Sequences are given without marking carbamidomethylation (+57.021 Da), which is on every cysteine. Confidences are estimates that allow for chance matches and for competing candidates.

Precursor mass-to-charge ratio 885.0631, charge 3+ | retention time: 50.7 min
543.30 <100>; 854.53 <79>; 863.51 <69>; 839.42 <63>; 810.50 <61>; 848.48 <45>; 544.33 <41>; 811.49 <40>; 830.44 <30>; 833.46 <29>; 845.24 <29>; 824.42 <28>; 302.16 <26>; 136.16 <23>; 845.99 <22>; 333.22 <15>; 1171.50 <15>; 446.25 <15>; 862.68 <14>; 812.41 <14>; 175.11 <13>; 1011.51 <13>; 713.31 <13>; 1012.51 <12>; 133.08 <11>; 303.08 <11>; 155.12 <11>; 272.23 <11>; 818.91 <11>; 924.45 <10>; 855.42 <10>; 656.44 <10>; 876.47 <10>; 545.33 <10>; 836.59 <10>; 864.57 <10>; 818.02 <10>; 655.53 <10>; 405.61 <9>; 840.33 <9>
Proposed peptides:
* WSGQTAICDN[+0.9840]GAGYCSNPGIPIGTR: about even
* WSGQ[+0.9840]TAICDNGAGYCSNPGIPIGTR: less likely
Protein: Complement factor B (CFB, P00751)
Measured neutral mass: 2652.167 Da
Ions assigned (best match): 175.11 y1, 333.22 y3, 446.25 y4, 543.30 y5, 272.23 y5^2, 656.44 y6, 713.31 y7, 810.50 y8, 924.45 y9, 1011.51 y10, 1171.50 y11, 818.02 y16^2, 136.16 immonium Y, 544.33 y5 iso1, 811.49 y8 iso1

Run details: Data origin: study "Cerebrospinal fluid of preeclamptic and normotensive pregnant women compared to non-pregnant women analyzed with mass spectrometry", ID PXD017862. Organism of origin: Homo sapiens. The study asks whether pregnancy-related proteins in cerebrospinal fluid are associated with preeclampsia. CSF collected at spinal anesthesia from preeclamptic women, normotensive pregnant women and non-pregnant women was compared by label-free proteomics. Sample details: material: cerebrospinal fluid; clinical group: non-pregnant. Proteolysis was carried out with trypsin. Instrument: Orbitrap Fusion Lumos (fragmentation by HCD). Fragments were measured at unit resolution, so match them within 0.5 m/z.